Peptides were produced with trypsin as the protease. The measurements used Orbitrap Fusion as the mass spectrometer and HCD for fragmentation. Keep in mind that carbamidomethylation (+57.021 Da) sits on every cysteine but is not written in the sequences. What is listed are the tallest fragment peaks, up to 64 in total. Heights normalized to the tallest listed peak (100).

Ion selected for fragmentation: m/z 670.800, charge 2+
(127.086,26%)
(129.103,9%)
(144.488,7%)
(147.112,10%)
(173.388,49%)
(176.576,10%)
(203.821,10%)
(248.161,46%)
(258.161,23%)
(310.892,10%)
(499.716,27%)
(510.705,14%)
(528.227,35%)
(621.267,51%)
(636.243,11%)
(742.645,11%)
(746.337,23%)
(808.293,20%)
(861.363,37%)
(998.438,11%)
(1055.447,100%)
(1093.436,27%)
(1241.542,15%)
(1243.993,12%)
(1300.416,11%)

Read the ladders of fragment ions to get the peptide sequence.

Neutral precursor mass: 1339.585 Da, from m/z 670.800 at charge 2+.

y ions, from the C-terminus, starting at water plus a proton (19.018):
y1 147.112: +128.094 = K
y2 248.161: +101.049 = T
y? 746.337: +498.176 = a stretch that the mass alone does not identify
y? 861.363: +115.026 = D
y? 998.438: +137.075 = H
y? 1055.447: +57.009 = G
y? 1241.542: +186.095 = W
What remains between the final y ion and the whole peptide (MH+)? 99.05 = V

The steps fix VWGHD<498.176>TK, where a mass stands for residues that they leave open.

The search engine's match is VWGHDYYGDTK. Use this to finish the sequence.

YYGD weighs 498.175, for the gap of 498.176.
Calculated mass 1339.583 Da; observed 1339.585 Da.

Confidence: secure
Matched peaks: y9 = 1055.447, y10^2 = 621.267, y2 = 248.161, y7 = 861.363, y9^2 = 528.227, y8^2 = 499.716, b9 = 1093.436, a2 = 258.161, y6 = 746.337, y10 = 1241.542, y8 = 998.438, y1 = 147.112, y1-18 = 129.103